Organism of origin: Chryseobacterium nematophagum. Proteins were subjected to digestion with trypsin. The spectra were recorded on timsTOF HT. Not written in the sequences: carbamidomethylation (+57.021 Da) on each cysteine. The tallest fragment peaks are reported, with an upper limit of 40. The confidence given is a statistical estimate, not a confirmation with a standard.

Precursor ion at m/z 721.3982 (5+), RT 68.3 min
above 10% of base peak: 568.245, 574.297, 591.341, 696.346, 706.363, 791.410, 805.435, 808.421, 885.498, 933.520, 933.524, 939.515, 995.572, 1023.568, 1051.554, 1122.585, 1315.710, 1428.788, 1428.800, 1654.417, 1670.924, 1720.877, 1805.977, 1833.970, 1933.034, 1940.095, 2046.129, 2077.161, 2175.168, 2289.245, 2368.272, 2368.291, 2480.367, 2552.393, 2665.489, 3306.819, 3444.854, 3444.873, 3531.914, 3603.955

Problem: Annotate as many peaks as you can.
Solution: 1315.71 -> y12; 2175.17 -> b21; 1933.03 -> b19; 1720.88 -> b17; 1833.97 -> b18; 2552.39 -> y24; 805.44 -> y7; 706.36 -> y6; 1023.57 -> b20^2; 1428.80 -> y13; 2665.49 -> y25; 696.35 -> b7; 933.52 -> b27^3; 1805.98 -> a18; 574.30 -> b17^3; 1051.55 -> b10; 591.34 -> y5; 1122.59 -> b11; 568.25 -> b6; 885.50 -> y16^2; 1670.92 -> y15; 2046.13 -> b20; 2077.16 -> y19; 933.52 -> y8; 791.41 -> b8-18; 1654.42 -> y31^2; 1940.10 -> y18; 2368.27 -> y22; 3444.87 -> y32; 3531.91 -> y33

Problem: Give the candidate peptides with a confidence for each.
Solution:
* ASHSGQKLELALGFSHGIVLELPGEVKVDTLTEK, probability 99%

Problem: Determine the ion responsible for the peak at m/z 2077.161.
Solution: The signal at m/z 2077.161 corresponds to y19, namely the last 19 residues (HGIVLELPGEVKVDTLTEK), charge 1+.